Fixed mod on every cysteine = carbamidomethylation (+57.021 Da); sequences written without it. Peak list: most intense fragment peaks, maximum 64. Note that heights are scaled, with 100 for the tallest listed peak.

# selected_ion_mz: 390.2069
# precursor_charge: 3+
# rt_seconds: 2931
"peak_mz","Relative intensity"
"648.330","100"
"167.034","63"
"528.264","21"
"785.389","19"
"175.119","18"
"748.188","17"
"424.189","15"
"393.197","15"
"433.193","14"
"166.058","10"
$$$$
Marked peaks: y1 at 175.119, y7²⁺ at 393.197, y10²⁺ at 528.264, y6 at 648.330, y7 at 785.389
Interpretation: IGVNHGSLSER (0.90)
Mods: none
Elemental formula: C48H81N17O17
Calculated monoisotopic mass: 1167.5996 Da
Cleavages seen: 4 of 10
Order not shown by the fragments: G2-N4, G6-E10

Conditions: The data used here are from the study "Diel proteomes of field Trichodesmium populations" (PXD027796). Field populations of the nitrogen-fixing cyanobacterium Trichodesmium were sampled over a diel cycle in the subtropical Atlantic to follow day-night oscillations of the proteome. Colonies were collected in biological triplicate at several time points, and the study asks how photosynthesis and nitrogen fixation can occur together during the day. Recorded for this sample: organism: Trichodesmium; material: colonies of mixed morphology; setting: open ocean surface, subtropical Atlantic; extract: SDS protein extract, tryptic digest. Proteins were subjected to digestion with trypsin. Note that the instrument was Q Exactive HF.